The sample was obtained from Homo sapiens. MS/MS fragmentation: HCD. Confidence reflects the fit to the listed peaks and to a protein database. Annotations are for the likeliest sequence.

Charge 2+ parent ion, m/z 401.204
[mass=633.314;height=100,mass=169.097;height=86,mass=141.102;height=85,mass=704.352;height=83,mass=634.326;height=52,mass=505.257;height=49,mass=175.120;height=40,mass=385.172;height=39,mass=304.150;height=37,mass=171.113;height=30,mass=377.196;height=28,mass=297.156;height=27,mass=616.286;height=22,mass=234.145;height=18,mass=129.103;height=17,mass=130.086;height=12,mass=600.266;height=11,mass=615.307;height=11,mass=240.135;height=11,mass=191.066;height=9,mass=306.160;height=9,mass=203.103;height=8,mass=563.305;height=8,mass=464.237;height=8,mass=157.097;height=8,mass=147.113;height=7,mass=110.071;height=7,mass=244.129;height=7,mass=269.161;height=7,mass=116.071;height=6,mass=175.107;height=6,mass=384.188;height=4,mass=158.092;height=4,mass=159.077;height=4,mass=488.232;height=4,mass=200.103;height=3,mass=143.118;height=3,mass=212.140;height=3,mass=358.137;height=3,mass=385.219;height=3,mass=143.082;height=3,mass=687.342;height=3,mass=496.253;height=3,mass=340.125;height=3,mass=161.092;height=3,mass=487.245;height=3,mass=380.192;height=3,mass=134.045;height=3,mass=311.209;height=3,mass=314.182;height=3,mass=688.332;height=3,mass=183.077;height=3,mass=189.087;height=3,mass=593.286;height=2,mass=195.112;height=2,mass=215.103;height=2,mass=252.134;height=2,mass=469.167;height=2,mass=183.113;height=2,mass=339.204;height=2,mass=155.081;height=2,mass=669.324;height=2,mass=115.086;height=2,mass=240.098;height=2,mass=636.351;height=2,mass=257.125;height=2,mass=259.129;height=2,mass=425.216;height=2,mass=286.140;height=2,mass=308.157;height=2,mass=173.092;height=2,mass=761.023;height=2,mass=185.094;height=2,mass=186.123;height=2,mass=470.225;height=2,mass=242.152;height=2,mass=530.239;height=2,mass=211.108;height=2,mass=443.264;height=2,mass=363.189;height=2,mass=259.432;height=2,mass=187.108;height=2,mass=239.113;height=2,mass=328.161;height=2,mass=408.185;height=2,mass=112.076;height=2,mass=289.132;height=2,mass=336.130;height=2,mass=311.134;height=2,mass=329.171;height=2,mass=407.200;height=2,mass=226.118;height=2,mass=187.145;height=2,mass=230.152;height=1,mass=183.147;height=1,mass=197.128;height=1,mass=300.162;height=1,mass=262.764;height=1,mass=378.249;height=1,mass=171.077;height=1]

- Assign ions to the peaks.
  175.120	y1
306.160	y2
377.196	y3
505.257	y4
633.314	y5
704.352	y6
169.097	b2
297.156	b3
425.216	b4
496.253	b5
158.092	y1-NH3
289.132	y2-NH3
487.245	y4-H2O
488.232	y4-NH3
616.286	y5-NH3
407.200	b4-H2O
408.185	b4-NH3
141.102	a2
269.161	a3
200.103	int AQ
257.125	int QQ
328.161	int AQQ

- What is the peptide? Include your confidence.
  1. PAQQAMR: 99%

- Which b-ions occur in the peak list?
  b2, b3, b4 and b5.

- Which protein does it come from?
  Lysosomal alpha-glucosidase (GAA, P10253), residues 690 to 696.

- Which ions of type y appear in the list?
  y1, y2, y3, y4, y5 and y6.